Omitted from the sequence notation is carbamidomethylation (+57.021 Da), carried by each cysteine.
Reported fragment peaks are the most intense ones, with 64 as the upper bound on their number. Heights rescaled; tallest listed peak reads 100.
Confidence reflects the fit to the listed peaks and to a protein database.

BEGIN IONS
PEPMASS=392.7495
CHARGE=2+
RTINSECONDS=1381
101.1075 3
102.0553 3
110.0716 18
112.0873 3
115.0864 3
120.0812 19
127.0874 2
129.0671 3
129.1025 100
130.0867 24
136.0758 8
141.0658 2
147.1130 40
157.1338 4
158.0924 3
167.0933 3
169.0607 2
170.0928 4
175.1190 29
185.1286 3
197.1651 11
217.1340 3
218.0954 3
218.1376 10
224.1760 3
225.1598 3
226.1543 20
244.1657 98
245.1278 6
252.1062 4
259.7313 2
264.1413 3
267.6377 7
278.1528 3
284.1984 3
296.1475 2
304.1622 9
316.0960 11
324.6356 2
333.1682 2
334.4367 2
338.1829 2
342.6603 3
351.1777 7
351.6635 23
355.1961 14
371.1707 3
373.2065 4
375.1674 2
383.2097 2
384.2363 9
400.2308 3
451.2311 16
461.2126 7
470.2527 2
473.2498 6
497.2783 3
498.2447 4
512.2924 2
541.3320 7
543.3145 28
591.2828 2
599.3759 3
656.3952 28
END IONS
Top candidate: KLAVEPK (99%)
Modifications: none
Elemental formula: C36H65N9O10
Theoretical neutral mass: 783.4854 Da
Error: -1.3 ppm
Cleavages seen: 5 of 6
Taxon: Homo sapiens
Residues whose order the peaks leave open: A3-V4
What each peak is: 147.1130 is y_1 +K; 244.1657 is y_2 +P; 373.2065 is y_3 +E; 543.3145 is y_5 +AV; 656.3952 is y_6 +L; 541.3320 is b_5; 129.1025 is y_1-H2O; 130.0867 is y_1-NH3; 226.1543 is y_2-H2O; 355.1961 is y_3-H2O; 224.1760 is b_2-H2O; 225.1598 is b_2-NH3; 101.1075 is a_1; 384.2363 is parent-NH3++; 284.1984 is LAV internal; 102.0553 is immonium E

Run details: The biological source of the sample is Homo sapiens. Conditions of this sample: run type: fraction series; material: kidney cortex biopsy, pooled; fraction: gel slice 11. Digestion protease: trypsin. MS instrument: Q Exactive HF.